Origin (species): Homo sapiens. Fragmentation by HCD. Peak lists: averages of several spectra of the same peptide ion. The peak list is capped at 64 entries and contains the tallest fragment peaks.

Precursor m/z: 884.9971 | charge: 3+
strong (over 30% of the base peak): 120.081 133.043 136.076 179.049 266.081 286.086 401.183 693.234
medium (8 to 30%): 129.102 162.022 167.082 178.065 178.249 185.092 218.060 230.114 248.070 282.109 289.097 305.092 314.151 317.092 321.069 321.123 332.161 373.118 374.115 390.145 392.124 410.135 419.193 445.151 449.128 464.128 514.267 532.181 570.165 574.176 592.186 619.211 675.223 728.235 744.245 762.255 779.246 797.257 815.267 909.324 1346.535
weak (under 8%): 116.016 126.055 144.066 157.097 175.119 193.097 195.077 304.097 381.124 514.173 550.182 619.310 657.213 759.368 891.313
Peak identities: y1+ 179.049, y2+ 266.081, y4+ 410.135, y5+ 570.165, y7+ 728.235, y8+ 815.267, y13+ 1346.535, b1+ 144.066, b2+ 304.097, b3+ 464.128, b4+ 592.186, b5+ 693.234, y2-H2O+ 248.070, y4-H2O+ 392.124, y8-H2O+ 797.257, b2-H2O+ 286.086, b4-H2O+ 574.176, b5-H2O+ 675.223, b6-H2O+ 762.255, b7-H2O+ 909.324, int(PS-CO) 157.097, int(PS-H2O) 167.082, int(PS) 185.092, int(C(+57.02)G) 218.060, int(QT) 230.114, int(C(+57.02)Q) 289.097, int(C(+57.02)GS) 305.092, int(PSF-H2O) 314.151, int(C(+57.02)C(+57.02)) 321.069, int(PSF) 332.161, int(C(+57.02)GY) 381.124, int(C(+57.02)QT) 390.145, int(PSFS) 419.193, int(C(+57.02)C(+57.02)Q) 449.128, int(C(+57.02)C(+57.02)QT) 550.182, int(PSFSIS) 619.310, immonium F 120.081, immonium C(cam) 133.043, immonium Y 136.076
Leading candidate: (+42.01)-TC(+57.02)C(+57.02)QTSFC(+57.02)GYPSFSISGTC(+57.02)GSSC(+57.02) [99%]
Formula: C106H157N29O41S5 | Backbone bonds with an ion: 12 of 22 | Protein: Keratin-associated protein 1-5 (KRTAP1-5, Q9BYS1) | Position in protein: 2-24 | Protein's organism: Homo sapiens | Order not shown by the fragments: S6-Y10, P11-I15, G17-T18, G20-S21